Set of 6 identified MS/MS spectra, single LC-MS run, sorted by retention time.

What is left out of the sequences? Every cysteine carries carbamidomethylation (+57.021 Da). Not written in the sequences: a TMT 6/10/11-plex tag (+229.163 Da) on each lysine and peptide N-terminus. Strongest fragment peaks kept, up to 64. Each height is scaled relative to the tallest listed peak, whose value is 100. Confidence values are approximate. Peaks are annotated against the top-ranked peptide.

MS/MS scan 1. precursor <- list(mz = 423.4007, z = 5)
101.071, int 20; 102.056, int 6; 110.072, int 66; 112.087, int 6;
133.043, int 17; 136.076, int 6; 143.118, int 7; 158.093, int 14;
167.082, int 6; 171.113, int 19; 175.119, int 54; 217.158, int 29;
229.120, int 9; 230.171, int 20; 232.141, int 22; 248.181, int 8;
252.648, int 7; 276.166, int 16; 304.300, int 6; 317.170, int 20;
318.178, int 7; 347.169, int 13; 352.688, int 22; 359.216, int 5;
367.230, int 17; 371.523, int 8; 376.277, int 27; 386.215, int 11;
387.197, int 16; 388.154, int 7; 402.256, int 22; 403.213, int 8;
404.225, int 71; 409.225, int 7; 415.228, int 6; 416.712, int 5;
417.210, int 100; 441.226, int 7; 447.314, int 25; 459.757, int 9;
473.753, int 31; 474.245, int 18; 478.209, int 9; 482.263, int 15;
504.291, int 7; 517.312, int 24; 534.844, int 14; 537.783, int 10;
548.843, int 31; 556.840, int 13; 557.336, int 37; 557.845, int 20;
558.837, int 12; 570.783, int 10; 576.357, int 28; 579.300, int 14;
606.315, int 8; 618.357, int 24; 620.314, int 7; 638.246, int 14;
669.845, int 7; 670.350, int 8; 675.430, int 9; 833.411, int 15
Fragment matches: 175.119 = y1 | 232.141 = y2 | 347.169 = y3 | 478.209 = y4 | 638.246 = y5 | 388.154 = y6++ | 359.216 = b1 | 474.245 = b2 | 441.226 = b5++ | 570.783 = b7++ | 620.314 = b8++ | 669.845 = b9++ | 158.093 = y1-NH3 | 102.056 = immonium E | 110.072 = immonium H | 112.087 = immonium R-NH3 | 133.043 = immonium C(cam) | 230.171 = cleaved tag | 670.350 = b9++ isotope
Peptide: EDHRNVCVVHCMDGR
ID confidence: secure

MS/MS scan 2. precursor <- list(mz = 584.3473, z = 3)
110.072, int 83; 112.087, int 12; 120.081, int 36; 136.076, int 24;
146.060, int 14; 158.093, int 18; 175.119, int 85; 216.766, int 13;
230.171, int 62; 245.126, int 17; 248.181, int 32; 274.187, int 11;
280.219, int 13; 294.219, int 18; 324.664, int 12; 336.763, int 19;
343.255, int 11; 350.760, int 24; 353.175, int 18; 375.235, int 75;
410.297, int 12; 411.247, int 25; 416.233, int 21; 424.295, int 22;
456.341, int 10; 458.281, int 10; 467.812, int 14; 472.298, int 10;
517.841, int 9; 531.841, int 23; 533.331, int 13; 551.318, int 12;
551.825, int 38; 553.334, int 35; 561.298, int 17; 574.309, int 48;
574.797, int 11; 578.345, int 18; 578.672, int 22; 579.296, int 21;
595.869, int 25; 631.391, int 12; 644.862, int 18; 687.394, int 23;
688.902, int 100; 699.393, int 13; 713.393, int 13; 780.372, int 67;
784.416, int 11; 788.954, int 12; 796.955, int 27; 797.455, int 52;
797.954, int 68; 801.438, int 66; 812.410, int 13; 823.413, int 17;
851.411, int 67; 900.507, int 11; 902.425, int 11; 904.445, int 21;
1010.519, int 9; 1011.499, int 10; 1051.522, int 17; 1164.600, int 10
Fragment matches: 175.119 = y1 | 375.235 = y3 | 561.298 = y5 | 904.445 = y8 | 1051.522 = y9 | 1164.600 = y10 | 294.219 = b1++ | 350.760 = b2++ | 424.295 = b3++ | 467.812 = b4++ | 531.841 = b5++ | 595.869 = b6++ | 631.391 = b7++ | 688.902 = b8++ | 788.954 = b10++ | 158.093 = y1-NH3 | 245.126 = y2-NH3 | 578.345 = parent-H2O+++ | 578.672 = parent-NH3+++ | 112.087 = immonium R-NH3 | 120.081 = immonium F | 230.171 = cleaved tag
Peptide: KIFSQQADLSR
ID confidence: secure

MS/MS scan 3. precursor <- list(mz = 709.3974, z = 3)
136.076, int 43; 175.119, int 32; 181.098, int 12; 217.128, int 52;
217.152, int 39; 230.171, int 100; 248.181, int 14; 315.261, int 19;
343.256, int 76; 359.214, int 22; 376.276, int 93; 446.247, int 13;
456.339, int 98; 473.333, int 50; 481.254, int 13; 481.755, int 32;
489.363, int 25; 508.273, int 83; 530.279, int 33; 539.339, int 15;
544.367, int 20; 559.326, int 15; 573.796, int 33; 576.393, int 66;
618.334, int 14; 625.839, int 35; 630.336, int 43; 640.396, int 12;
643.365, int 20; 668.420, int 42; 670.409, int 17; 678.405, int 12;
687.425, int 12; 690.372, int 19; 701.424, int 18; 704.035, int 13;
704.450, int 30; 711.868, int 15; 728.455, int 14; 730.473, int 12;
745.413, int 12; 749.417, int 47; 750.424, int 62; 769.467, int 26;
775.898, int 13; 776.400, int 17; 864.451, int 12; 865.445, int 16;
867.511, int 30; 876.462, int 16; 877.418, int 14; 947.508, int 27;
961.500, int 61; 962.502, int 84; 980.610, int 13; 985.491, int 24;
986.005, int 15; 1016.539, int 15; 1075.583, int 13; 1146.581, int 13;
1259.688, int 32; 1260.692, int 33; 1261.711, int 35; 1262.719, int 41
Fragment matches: 376.276 = y1 | 489.363 = y2 | 576.393 = y3 | 704.450 = y4 | 867.511 = y5 | 508.273 = b7++ | 1146.581 = b8 | 573.796 = b8++ | 630.336 = b9++ | 711.868 = b10++ | 775.898 = b11++ | 687.425 = y4-NH3 | 136.076 = immonium Y | 230.171 = cleaved tag | 776.400 = b11++ isotope
Peptide: RTVEGQDMLYQSLK
ID confidence: secure

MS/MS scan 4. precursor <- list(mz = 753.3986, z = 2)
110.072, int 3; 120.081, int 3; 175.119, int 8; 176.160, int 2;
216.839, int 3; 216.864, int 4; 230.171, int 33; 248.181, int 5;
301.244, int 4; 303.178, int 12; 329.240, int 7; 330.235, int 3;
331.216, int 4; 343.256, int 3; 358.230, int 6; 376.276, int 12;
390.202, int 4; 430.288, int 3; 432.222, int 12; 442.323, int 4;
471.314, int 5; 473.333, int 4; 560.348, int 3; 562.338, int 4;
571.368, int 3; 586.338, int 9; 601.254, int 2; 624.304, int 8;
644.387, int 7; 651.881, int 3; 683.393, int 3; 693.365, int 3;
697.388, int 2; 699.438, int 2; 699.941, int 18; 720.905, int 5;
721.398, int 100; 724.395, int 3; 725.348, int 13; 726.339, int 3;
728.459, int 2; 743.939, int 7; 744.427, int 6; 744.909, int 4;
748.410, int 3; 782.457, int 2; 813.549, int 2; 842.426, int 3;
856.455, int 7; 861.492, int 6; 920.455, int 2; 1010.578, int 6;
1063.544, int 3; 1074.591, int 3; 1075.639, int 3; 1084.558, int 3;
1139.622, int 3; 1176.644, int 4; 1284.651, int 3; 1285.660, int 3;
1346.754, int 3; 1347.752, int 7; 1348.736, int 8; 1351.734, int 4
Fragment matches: 175.119 = y1 | 303.178 = y2 | 432.222 = y3 | 920.455 = y7 | 358.230 = b1 | 471.314 = b2 | 586.338 = b3 | 856.455 = y7-CH4SO | 1010.578 = b7-CH4SO | 1139.622 = b8-CH4SO | 330.235 = a1 | 721.398 = parent-CH4SO++ | 230.171 = cleaved tag
Peptide: QLDM[Oxidation]ILDEQR
ID confidence: probable
Probably co-isolated: VLSDLGEGEK [z=2] - 376.276 = y1 | 442.323 = b2 | 562.338 = y3 | 644.387 = b4 | 748.410 = y5 | 861.492 = y6 | 1063.544 = y8

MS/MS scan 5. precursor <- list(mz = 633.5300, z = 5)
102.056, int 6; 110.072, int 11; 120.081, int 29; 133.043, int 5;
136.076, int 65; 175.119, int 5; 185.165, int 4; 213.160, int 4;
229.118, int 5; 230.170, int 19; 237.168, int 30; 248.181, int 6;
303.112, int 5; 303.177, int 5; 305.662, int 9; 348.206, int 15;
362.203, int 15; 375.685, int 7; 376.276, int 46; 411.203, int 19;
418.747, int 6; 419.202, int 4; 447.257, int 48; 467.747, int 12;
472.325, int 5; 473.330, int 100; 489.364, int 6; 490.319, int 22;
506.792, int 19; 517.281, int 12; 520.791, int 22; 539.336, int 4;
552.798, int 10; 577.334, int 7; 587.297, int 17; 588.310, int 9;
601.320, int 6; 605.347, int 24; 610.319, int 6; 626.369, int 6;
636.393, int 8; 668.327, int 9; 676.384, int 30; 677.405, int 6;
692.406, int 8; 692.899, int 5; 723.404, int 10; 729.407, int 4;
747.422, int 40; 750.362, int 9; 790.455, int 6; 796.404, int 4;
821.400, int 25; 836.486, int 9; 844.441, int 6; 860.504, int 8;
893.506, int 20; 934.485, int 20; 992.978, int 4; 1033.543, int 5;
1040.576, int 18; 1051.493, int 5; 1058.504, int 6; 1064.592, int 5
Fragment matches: 376.276 = y1 | 473.330 = y2 | 237.168 = y2++ | 636.393 = y3 | 610.319 = y16+++ | 587.297 = b4 | 750.362 = b5 | 821.400 = b6 | 934.485 = b7 | 1033.543 = b8 | 992.978 = b19++ | 1058.504 = b20++ | 303.112 = internal AAC | 102.056 = immonium E | 110.072 = immonium H | 133.043 = immonium C(cam) | 136.076 = immonium Y | 230.170 = cleaved tag
Peptide: DGGQYALVAACAAGGQGHAMIVEAYPK
ID confidence: probable
Probably co-isolated: HENILGFIAADNK [z=3] - 490.319 = y2 | 605.347 = y3 | 676.384 = y4 | 723.404 = b4 | 747.422 = y5 | 836.486 = b5 | 860.504 = y6 | 893.506 = b6 | 1040.576 = b7 | 1064.592 = y8

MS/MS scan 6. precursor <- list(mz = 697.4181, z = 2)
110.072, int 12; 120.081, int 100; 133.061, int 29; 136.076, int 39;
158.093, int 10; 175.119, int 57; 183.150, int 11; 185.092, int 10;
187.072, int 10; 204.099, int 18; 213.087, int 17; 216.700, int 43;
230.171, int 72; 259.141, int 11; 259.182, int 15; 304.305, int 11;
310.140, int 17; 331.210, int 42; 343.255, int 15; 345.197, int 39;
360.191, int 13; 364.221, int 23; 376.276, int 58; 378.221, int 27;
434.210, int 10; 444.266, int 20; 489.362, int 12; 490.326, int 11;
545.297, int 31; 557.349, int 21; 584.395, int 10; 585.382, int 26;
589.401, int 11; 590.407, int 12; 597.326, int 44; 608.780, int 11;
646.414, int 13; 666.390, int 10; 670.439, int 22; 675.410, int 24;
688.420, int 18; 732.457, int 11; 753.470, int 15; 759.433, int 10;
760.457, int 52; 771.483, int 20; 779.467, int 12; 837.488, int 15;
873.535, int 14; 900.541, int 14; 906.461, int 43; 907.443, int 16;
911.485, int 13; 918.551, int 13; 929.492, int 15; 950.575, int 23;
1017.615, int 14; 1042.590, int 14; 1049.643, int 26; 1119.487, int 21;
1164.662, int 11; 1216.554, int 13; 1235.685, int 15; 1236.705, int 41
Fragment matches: 175.119 = y1 | 837.488 = y7 | 950.575 = y8 | 1049.643 = y9 | 345.197 = b1 | 444.266 = b2 | 557.349 = b3 | 670.439 = b4 | 771.483 = b5 | 918.551 = b6 | 1017.615 = b7 | 158.093 = y1-NH3 | 259.141 = y2-NH3 | 360.191 = y3-NH3 | 753.470 = b5-H2O | 900.541 = b6-H2O | 688.420 = parent-H2O++ | 120.081 = immonium F | 230.171 = cleaved tag
Peptide: DVLLTFVTTR
ID confidence: secure

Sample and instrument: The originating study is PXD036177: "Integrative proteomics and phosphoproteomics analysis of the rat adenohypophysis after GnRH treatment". Material from Rattus norvegicus was analysed. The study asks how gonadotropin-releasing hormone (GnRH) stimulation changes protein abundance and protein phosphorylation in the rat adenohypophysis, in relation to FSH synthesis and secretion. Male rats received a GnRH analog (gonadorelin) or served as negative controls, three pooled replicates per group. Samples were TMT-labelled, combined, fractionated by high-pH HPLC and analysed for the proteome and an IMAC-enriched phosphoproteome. Sample details: material: adenohypophysis; multiplexed conditions: negative control and GnRH (gonadorelin) treated. Proteins were subjected to digestion with trypsin. The spectra come from Q Exactive HF, and fragmentation was by HCD.